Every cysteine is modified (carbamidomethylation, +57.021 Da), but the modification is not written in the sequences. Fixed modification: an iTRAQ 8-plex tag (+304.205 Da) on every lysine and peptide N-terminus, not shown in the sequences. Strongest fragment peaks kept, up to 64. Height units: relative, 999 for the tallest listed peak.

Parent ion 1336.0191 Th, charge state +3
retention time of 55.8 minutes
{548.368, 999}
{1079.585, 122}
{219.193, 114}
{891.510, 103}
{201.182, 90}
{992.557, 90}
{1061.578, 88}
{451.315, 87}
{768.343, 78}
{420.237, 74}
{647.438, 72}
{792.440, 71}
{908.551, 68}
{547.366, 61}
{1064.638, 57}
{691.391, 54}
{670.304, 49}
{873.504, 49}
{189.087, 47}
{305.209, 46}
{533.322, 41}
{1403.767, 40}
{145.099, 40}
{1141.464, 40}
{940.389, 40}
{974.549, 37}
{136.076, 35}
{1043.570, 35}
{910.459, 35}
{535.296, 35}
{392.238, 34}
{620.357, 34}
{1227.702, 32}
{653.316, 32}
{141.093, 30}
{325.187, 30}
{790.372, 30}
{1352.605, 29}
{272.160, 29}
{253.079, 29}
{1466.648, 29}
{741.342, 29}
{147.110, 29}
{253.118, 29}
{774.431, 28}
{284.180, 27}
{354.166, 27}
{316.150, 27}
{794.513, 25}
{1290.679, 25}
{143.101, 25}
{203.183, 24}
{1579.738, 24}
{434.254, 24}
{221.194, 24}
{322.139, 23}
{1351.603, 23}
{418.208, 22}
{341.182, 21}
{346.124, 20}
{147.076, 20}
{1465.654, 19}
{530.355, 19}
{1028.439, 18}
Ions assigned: y2 = 548.368, b8 = 1079.585, b6 = 891.510, b7 = 992.557, b8-H2O = 1061.578, y1 = 451.315, b1 = 420.237, y3 = 647.438, b5 = 792.440, y5 = 908.551, y7 = 1064.638, b4 = 691.391, b6-H2O = 873.504, internal TS = 189.087, b2 = 533.322, b12 = 1403.767, b7-H2O = 974.549, imm Y = 136.076, a1 = 392.238, b3 = 620.357, y8 = 1227.702, internal PGGI = 325.187, internal LSA = 272.160, b5-H2O = 774.431, internal VSE = 316.150, y4 = 794.513, b11 = 1290.679, internal GVNF = 418.208, internal TED = 346.124, y2-H2O = 530.355
Putative peptide: DLSATVTSPGGITEDAMVSEVEDGLYGVNFVPK
Conf.: firm, 99%
Elemental formula: C162[13C]14H281N41[15N]2O60S
Theoretical neutral mass: 4005.0390 Da
Matched intensity: 67%
Bond coverage: 17 of 32
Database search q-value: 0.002
Specificity: one end was not made by the enzyme
Order taken from the database: P9-G11, T13-L25, G27-V28

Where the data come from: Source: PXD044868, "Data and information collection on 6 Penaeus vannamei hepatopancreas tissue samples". The origin of the sample is Penaeus vannamei. Conditions of this sample: material: hepatopancreas; treatment: white spot syndrome virus infection; time: 12 h post infection. The proteins had been digested by trypsin. MS instrument: Q Exactive HF.